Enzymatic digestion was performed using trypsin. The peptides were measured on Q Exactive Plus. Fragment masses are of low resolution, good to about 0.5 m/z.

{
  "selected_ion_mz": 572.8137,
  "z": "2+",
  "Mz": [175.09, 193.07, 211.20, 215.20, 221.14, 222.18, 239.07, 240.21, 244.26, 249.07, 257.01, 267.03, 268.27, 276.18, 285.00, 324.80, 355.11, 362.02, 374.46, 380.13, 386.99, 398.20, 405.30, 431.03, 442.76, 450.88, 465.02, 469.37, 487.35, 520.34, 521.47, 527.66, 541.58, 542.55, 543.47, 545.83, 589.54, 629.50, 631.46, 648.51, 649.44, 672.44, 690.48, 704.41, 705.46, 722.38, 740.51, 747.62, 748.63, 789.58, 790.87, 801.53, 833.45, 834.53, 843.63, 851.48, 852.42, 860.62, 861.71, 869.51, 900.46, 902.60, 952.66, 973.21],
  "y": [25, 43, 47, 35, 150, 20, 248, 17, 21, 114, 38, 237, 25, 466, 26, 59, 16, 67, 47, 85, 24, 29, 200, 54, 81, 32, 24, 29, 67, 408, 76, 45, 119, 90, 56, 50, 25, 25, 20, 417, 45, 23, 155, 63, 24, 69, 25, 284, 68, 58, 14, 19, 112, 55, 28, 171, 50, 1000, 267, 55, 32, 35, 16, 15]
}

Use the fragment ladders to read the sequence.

Taking the precursor at m/z 572.8137 with its charge of 2+, we get a neutral mass of 1143.613 Da.

Stepping through the y ions from the C-terminus, beginning from water plus a proton (19.018):
y1 175.09: +156.07 = R
y2 276.18: +101.09 = T
y3 405.30: +129.12 = E
y4 520.34: +115.04 = D
y5 648.51: +128.17 = K/Q
y6 747.62: +99.11 = V
y7 860.62: +113.00 = L/I
MH+ - last y ion: 284.00 = a gap consistent with F + H, or H + M(+15.99), or K/Q + R

b ladder (N-terminus first), start = proton (1.007):
b? 398.20: +397.19 = unidentified residues
b? 740.51: +342.31 = a gap consistent with R + W
b? 869.51: +129.00 = E
Gap between the last b ion and the whole peptide (MH+, less water): 257.10 = a gap consistent with A + W, or C(+57.02) + P, or E + K/Q, or R + T

Reading, N- to C-terminus: (284.00 Da)LV(K/Q)DETR (unresolved stretches are given as masses). Each L may be isoleucine.

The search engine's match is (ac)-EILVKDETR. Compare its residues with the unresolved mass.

The gap of 284.00 is (ac)-EI, calculated 284.137.
The peptide's calculated mass is 1143.614 Da.

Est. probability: 0.85
Ion assignments: y1 = 175.09 | b2-H2O = 267.03 | y2 = 276.18 | y5²⁺ = 324.80 | b3-H2O = 380.13 | b3 = 398.20 | y3 = 405.30 | a4 = 469.37 | y4 = 520.34 | y4 13C = 521.47 | y5-NH3 = 631.46 | y5 = 648.51 | y5 13C = 649.44 | b6-H2O = 722.38 | b6 = 740.51 | y6 = 747.62 | y6 13C = 748.63 | y7-NH3 = 843.63 | b7-H2O = 851.48 | y7 = 860.62 | y7 13C = 861.71 | b7 = 869.51 | b8-H2O = 952.66